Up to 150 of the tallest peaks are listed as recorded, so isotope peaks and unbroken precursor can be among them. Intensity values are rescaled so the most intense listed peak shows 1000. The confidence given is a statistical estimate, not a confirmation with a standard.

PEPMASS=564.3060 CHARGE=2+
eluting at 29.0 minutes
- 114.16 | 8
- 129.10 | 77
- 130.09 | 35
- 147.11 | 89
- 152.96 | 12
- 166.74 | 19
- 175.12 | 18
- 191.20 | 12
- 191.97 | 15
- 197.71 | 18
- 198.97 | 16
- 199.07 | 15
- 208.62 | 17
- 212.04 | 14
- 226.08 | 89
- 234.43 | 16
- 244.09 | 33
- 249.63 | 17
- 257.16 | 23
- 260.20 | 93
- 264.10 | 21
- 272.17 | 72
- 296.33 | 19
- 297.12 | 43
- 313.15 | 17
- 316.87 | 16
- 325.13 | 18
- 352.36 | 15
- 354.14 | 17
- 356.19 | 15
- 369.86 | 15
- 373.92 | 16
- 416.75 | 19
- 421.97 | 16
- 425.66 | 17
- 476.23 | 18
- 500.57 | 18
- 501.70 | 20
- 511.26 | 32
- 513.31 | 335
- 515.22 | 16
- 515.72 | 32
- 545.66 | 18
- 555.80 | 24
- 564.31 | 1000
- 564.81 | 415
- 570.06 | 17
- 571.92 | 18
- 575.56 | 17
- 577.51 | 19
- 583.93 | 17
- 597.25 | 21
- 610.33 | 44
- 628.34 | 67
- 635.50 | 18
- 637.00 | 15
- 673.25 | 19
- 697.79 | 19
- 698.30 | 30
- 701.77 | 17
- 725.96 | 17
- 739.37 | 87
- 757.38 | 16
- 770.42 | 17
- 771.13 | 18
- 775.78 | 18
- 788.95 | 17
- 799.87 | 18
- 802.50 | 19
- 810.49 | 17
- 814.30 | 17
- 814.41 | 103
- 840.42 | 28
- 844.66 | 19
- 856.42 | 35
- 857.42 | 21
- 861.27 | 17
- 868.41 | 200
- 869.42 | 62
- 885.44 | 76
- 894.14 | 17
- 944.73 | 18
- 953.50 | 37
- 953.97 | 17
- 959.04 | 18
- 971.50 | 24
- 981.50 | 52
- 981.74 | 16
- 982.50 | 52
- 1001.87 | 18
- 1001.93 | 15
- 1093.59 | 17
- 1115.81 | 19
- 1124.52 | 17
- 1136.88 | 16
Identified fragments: 129.10 y(1)-H2O, 130.09 y(1)-NH3, 147.11 y(1), 260.20 y(2), 511.26 b(4), 564.31 precursor 2+, 564.81 precursor 2+ 13C, 610.33 b(5), 739.37 b(6), 840.42 a(7), 868.41 b(7), 869.42 b(7) 13C, 953.50 a(8), 971.50 y(8), 981.50 b(8), 982.50 b(8) 13C
Proposed peptide: RPEQVEELK [almost certain, 99%]
Calculated monoisotopic mass: 1126.5982 Da
Precursor mass error: -0.7 ppm
Bonds covered: 6 of 8
Source protein: Enoyl reductase (ER) domain-containing protein (CHLRE_11g476550v5, A8J6Y3)
Position in protein: 191-199
Order not shown by the fragments: P2-Q4

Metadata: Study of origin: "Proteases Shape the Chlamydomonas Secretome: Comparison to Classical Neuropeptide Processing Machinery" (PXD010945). Species sampled: Chlamydomonas reinhardtii. The proteins were cleaved with trypsin. Mass spectrometer: Orbitrap Fusion.